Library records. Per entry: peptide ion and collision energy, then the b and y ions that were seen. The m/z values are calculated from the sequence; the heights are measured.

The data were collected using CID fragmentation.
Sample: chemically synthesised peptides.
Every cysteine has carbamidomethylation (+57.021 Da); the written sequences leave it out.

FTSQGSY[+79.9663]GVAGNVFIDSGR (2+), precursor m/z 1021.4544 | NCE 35
319.172 17 y3
434.199 37 y4
464.214 3 b4
521.235 4 b5
547.283 30 y5
608.267 2 b6
694.352 93 y6
717.824 1 y13²⁺
761.340 3 y14²⁺
789.851 3 y15²⁺
793.420 25 y7
851.297 13 b7
853.880 8 y16²⁺
897.396 44 y17²⁺
907.463 18 y8
908.319 11 b8
947.920 9 y18²⁺
964.485 90 y9
1007.387 13 b9
1035.522 100 y10
1078.424 15 b10
1134.590 11 y11
1135.446 8 b11
1191.612 48 y12
1249.489 9 b12
1348.557 30 b13
1434.641 16 y13
1495.625 10 b14
1521.673 15 y14
1578.695 27 y15
1608.709 17 b15
1706.753 4 y16
1723.736 11 b16
1793.785 2 y17
1810.768 2 b17
1867.790 2 b18

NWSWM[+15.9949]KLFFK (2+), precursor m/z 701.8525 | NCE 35
294.181 30 y2
301.130 25 b2
388.162 15 b3
415.236 5 y6²⁺
441.250 30 y3
508.275 10 y7²⁺
551.791 100 y8²⁺
554.334 25 y4
555.266 20 b8²⁺
574.241 20 b4
628.800 10 b9²⁺
644.831 40 y9²⁺
682.429 25 y5
829.464 20 y6
849.371 5 b6
962.455 25 b7
1015.543 40 y7
1102.575 80 y8
1109.524 25 b8
1256.592 25 b9

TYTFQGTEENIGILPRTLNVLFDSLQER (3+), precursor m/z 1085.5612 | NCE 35
366.166 2 b3
432.220 1 y3
513.234 2 b4
545.304 2 y4
632.336 9 y5
641.293 6 b5
667.359 1 y11²⁺
698.314 3 b6
717.883 1 y12²⁺
747.363 5 y6
795.934 2 y13²⁺
799.362 3 b7
844.460 82 y14²⁺
894.432 12 y7
901.002 100 y15²⁺
910.963 4 b16²⁺
928.405 5 b8
957.544 14 y16²⁺
961.486 5 b17²⁺
986.055 60 y17²⁺
1007.516 16 y8
1018.028 3 b18²⁺
1042.597 6 y18²⁺
1075.050 7 b19²⁺
1099.618 12 y19²⁺
1106.584 7 y9
1124.584 6 b20²⁺
1164.140 8 y20²⁺
1171.490 3 b10
1181.126 4 b21²⁺
1220.627 7 y10
1228.661 6 y21²⁺
1254.660 4 b22²⁺
1284.574 10 b11
1307.695 82 y23²⁺
1312.174 3 b23²⁺
1333.711 1 y11
1341.596 6 b12
1355.690 4 b24²⁺
1371.725 31 y24²⁺
1412.232 2 b25²⁺
1434.759 4 y12
1445.259 5 y25²⁺
1454.680 12 b13
1476.261 2 b26²⁺
1495.783 19 y26²⁺
1567.764 11 b14
1577.314 1 y27²⁺
1590.860 1 y13
1800.997 2 y15

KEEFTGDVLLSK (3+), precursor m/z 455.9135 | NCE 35
147.113 5 y1
230.660 10 y4²⁺
234.145 39 y2
258.145 3 b2
267.632 1 b4²⁺
280.194 20 y5²⁺
318.155 42 b5²⁺
337.708 57 y6²⁺
347.229 100 y3
366.219 49 y7²⁺
387.187 14 b3
404.180 51 b7²⁺
416.742 22 y8²⁺
460.313 46 y4
490.277 9 y9²⁺
510.256 78 b9²⁺
534.256 34 b4
554.798 11 y10²⁺
559.381 49 y5
566.798 46 b10²⁺
610.314 22 b11²⁺
619.319 7 y11²⁺
635.304 41 b5
674.408 33 y6
692.325 12 b6
731.430 50 y7
807.352 41 b7
832.477 1 y8
906.420 17 b8
1019.504 1 b9